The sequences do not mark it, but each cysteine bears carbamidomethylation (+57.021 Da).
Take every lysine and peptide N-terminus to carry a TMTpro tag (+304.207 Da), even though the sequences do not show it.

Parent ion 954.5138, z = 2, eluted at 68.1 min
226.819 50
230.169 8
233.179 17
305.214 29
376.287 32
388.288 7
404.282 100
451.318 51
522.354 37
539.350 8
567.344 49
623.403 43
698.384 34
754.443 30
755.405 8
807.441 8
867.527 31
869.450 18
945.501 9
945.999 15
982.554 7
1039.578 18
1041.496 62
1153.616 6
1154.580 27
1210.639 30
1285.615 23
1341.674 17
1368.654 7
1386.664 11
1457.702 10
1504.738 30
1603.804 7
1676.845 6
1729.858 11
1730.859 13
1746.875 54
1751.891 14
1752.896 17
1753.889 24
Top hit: VYMGNGDIMTAK [confident]
Mods: only the fixed ones
Monoisotopic mass: 1907.0142 Da
Precursor mass error: -0.6 ppm
Matched intensity: 76%
From protein: Uncharacterized protein (Bd2212, Q6ML11)
Organism: Bdellovibrio bacteriovorus
Ions assigned:
226.819 50 ?
230.169 8 ?
233.179 17 ?
305.214 29 intact tag
376.287 32 a1
388.288 7 ?
404.282 100 b1
451.318 51 y1
522.354 37 y2
539.350 8 a2
567.344 49 b2
623.403 43 y3
698.384 34 b3
754.443 30 y4
755.405 8 b4
807.441 8 ?
867.527 31 y5
869.450 18 b5
945.501 9 prec-H2O 2+
945.999 15 prec-NH3 2+
982.554 7 y6
1039.578 18 y7
1041.496 62 b7
1153.616 6 y8
1154.580 27 b8
1210.639 30 y9
1285.615 23 b9
1341.674 17 y10
1368.654 7 b10-H2O
1386.664 11 b10
1457.702 10 b11
1504.738 30 y11
1603.804 7 ?
1676.845 6 ?
1729.858 11 ?
1730.859 13 ?
1746.875 54 ?
1751.891 14 ?
1752.896 17 ?
1753.889 24 ?

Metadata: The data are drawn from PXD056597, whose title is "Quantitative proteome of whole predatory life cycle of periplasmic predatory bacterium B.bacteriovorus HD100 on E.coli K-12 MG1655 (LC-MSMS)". organism=Bdellovibrio bacteriovorus HD100. The sample: strain: HD100 and K-12 MG1655; material: cell pellet; genotype: wild type; medium: Ca/HEPES buffer. Peptides were produced with trypsin as the protease. Spectra from Orbitrap Fusion Lumos.